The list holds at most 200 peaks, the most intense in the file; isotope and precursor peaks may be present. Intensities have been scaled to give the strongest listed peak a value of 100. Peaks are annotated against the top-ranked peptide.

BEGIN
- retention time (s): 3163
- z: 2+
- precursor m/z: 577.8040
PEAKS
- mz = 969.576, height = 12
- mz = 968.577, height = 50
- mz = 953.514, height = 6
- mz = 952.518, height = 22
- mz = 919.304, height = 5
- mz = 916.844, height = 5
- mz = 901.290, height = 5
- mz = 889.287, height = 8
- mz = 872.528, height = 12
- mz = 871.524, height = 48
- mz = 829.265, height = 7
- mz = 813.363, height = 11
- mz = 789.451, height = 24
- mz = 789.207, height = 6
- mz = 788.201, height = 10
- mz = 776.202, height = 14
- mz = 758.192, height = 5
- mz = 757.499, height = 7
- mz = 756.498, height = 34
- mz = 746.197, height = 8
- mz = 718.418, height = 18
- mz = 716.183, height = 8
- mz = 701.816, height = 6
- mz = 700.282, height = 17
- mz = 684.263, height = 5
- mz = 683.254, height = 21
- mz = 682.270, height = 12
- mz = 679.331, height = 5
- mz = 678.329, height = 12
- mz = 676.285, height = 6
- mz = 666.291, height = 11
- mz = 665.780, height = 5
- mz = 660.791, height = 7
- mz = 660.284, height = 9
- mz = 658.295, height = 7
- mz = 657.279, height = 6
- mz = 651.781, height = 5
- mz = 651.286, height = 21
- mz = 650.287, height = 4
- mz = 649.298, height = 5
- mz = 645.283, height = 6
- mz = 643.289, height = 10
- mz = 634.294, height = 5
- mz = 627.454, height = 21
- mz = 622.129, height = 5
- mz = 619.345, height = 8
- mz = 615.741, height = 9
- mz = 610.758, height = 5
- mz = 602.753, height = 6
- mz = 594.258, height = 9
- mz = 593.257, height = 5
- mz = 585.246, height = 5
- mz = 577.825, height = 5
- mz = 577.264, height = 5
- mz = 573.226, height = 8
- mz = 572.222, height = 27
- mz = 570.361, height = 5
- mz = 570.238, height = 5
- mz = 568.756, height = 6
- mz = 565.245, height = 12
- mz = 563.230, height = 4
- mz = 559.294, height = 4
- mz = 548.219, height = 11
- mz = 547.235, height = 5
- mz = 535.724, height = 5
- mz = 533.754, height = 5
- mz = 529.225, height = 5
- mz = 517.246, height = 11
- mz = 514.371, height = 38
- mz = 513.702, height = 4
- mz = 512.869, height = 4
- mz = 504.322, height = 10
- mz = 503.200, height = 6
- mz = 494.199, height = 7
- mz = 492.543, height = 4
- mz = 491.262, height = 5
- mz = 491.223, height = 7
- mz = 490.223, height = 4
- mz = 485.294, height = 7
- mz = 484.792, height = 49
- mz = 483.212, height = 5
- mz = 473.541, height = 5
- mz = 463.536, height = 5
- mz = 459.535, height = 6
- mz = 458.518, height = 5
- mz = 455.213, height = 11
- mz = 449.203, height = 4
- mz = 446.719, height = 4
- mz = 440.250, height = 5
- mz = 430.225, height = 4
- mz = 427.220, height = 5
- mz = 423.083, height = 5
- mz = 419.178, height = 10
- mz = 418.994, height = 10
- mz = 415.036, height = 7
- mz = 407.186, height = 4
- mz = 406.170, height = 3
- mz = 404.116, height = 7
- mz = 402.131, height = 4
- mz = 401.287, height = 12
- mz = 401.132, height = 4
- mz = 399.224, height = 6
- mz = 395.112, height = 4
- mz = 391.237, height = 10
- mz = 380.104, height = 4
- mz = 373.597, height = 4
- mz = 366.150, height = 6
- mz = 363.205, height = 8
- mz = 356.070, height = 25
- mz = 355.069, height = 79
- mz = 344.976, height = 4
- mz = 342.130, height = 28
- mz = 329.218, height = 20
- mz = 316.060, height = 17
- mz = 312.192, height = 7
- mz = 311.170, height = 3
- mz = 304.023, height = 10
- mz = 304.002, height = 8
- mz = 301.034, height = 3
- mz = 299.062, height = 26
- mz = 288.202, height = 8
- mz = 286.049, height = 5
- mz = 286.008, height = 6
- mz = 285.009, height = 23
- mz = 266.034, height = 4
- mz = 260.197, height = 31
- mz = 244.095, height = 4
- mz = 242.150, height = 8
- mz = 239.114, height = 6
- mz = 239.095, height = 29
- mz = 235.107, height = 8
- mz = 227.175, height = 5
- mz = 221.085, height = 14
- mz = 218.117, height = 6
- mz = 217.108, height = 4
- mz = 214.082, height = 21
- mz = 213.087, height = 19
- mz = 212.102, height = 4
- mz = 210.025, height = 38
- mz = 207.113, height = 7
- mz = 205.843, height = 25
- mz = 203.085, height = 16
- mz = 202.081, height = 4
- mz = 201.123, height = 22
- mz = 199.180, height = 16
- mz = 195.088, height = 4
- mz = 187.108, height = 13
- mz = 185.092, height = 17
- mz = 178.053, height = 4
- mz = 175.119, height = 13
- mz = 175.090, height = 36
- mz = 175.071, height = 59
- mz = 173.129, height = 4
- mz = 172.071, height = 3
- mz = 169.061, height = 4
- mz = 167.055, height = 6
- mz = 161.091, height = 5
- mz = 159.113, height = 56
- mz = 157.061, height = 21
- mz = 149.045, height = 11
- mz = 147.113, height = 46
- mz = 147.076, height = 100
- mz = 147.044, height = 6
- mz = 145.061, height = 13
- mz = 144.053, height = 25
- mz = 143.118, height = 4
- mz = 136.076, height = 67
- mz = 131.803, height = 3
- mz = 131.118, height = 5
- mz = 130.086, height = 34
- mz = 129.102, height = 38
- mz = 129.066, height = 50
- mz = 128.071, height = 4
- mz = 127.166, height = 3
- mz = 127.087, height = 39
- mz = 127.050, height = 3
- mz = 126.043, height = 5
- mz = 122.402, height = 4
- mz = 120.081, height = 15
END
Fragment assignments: y1+ +K 147.11; y2+ +L 260.20; y3+ +M 391.24; y4+ +L 504.32; y5+ +D 619.35; y6+ +V 718.42; y7+ +A 789.45; y8+ +Y 952.52; b2+ +AM 203.09; b3+ +Y 366.15; b6+ +AVD 651.29; y1-H2O+ 129.10; y1-NH3+ 130.09; b4-H2O+ 419.18; a2+ 175.09; immonium Y 136.08; y8+ isotope 953.51
Plausible peptides:
  AMYAVDLMLK [very strong, 99%]
Chemical formula: C52H87N11O14S2
Calculated monoisotopic mass: 1153.5875 Da
Mass error: +5.1 ppm
Share of listed intensity explained: 17%
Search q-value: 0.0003
Protein match: Tubulin--tyrosine ligase-like protein 12 (TTLL12, Q14166)
Protein positions: 579-588
Protein's organism: Homo sapiens
Order not shown by the fragments: A1-M2
Apparently also in the isolation window: SVPDEIILLR, 2+, precursor 577.84. Ions: y1+ 175.12; b2+ 187.11; y2+ 288.20; y3+ 401.29; y4+ 514.37; y5+ 627.45; y6+ 756.50; y7+ 871.52; y8+ 968.58

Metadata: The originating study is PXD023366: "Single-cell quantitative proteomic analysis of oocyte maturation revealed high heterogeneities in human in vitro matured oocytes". Sample species: Homo sapiens. Sample conditions: material: oocyte (single cell); time: metaphase II; treatment: in vitro maturation. The protein sample was treated with trypsin for digestion. Acquisition details: instrument Q Exactive HF, fragmentation HCD.